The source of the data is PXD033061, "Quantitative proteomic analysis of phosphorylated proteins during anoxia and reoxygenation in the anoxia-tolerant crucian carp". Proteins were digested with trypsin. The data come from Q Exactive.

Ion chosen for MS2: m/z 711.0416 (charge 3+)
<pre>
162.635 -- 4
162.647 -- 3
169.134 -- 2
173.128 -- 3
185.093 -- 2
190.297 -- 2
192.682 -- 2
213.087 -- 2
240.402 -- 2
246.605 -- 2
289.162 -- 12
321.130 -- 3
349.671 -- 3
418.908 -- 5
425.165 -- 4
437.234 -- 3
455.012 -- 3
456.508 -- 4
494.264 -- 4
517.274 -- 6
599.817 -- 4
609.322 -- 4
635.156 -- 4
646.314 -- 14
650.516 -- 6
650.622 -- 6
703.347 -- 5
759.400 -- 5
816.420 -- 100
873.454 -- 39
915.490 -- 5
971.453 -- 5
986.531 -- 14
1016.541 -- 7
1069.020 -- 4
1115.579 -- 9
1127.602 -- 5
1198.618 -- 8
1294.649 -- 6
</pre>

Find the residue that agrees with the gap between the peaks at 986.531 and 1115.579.
Delta = 129.048; match: glutamate (E) (residue mass 129.043).

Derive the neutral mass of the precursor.
The value is 2130.103 Da, the product of (m/z − 1.00728) and 3.

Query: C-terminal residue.
That is arginine (R).

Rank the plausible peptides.
RPFTSNLGLETVGIELDNR
Confidence in the match: high, 99%

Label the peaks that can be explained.
- 289.162: y2 +NR
- 517.274: y4 +LD
- 646.314: y5 +E
- 759.400: y6 +I
- 915.490: y8 +VG
- 1016.541: y9 +T
- 703.347: b6
- 816.420: b7 +L
- 873.454: b8 +G
- 437.234: b8^2+
- 986.531: b9 +L
- 1115.579: b10 +E
- 1198.618: b11-H2O
- 599.817: b11-H2O^2+